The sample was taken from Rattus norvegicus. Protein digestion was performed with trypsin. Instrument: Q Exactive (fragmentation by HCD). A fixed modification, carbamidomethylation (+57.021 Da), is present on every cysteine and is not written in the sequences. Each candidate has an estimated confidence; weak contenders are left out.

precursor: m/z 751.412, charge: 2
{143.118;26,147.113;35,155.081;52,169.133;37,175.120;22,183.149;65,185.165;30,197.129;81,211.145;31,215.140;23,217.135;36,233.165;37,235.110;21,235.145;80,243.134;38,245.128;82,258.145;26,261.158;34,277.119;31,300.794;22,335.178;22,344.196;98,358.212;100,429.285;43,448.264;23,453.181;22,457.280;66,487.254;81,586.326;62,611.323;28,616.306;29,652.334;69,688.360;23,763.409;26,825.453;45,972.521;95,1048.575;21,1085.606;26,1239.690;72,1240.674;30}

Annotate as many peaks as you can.
147.113	y1+ +K
335.178	y3+ +GM
448.264	y4+ +L
611.323	y5+ +Y
825.453	y7+ +TL
972.521	y8+ +F
1085.606	y9+ +I
1239.690	y11+ +GP
245.128	b2-H2O+
235.145	a2+
358.212	int PIF

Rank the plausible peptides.
1) VYGPIFTLYLGMK (confidence 99%)

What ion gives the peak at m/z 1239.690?
The ion y11+ gives the peak at m/z 1239.690; it corresponds to the last 11 residues (GPIFTLYLGMK), charge 1+.

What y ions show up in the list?
y1, y3, y4, y5, y7, y8, y9 and y11.

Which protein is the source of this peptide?
Cytochrome P450 2C11 (Cyp2c11, P08683), residues 60 to 72.

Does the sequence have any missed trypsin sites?
None.